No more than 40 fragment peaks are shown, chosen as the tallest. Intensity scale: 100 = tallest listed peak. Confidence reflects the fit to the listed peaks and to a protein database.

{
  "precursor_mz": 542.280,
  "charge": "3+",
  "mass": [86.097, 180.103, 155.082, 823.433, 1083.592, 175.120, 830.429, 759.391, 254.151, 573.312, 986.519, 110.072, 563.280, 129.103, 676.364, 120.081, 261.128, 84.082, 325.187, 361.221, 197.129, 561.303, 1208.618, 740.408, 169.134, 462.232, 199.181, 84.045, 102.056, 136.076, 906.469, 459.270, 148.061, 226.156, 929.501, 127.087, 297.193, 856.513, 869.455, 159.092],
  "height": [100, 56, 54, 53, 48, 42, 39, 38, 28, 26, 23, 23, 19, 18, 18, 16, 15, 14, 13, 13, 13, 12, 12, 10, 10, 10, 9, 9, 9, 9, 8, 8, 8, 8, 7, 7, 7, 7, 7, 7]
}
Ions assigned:
m/z 175.120: y1
m/z 462.232: y4
m/z 561.303: y5
m/z 573.312: b10-H2O²⁺
m/z 84.045: Imm-Q-NH3
m/z 86.097: Imm-L/I
m/z 110.072: Imm-H
Potential peptides: {"(cam)-SVHLQLDDVVDTAR": "20%", "SVH(cam)LQLDDVVDTAR": "10%"}
The fragments leave the site open.

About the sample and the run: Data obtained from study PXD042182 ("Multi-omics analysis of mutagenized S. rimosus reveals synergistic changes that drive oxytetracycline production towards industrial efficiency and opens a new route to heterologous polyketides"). In terms of species, the sample is from Streptomyces rimosus subsp. rimosus. Conditions of this sample: material: cells. Digestion of the proteins employed trypsin. Acquisition was done on Q Exactive HF. The peak lists were processed by MaxQuant, which moves fragments of known charge to their 1+ m/z.